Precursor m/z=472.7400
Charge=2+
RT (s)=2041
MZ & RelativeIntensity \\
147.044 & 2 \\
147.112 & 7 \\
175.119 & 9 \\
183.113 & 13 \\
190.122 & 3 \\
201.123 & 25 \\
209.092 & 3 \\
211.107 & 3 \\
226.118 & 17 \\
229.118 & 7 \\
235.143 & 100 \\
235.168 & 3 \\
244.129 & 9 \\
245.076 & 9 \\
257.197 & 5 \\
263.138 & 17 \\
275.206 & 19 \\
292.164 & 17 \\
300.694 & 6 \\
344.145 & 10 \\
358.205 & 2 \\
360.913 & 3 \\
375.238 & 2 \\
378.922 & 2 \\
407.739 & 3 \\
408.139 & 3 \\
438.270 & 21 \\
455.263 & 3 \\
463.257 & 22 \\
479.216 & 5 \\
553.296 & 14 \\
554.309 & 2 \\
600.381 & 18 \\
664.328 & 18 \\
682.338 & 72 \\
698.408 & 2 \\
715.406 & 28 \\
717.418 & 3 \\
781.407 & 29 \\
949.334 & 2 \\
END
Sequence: YVEDYKK (confidence 0.99)
Mods: none | Calculated monoisotopic mass: 943.4651 Da | Precursor error: +0.4 ppm | Intensity explained: 70% | Observed mass: 943.465 Da
Marked peaks: a2 (235.143), y5 (682.338), y6 (781.407), internal-VE-CO (201.123), y3 (438.270), y2 (275.206), y5-H2O (664.328), internal-YK (292.164), b2 (263.138), y4 (553.296), internal-VED (344.145), internal-ED (245.076), internal-VE (229.118), y1 (147.112), y2-H2O (257.197), internal-EDY (408.139), internal-VE-H2O (211.107)

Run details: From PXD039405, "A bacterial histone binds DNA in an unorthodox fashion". Recorded for this sample: organism: Bdellovibrio bacteriovorus; material: cells; extract: whole cell extract; method: Q Exactive, HCD, 120 min gradient. Cleavage enzyme: trypsin. The fragmentation method was HCD.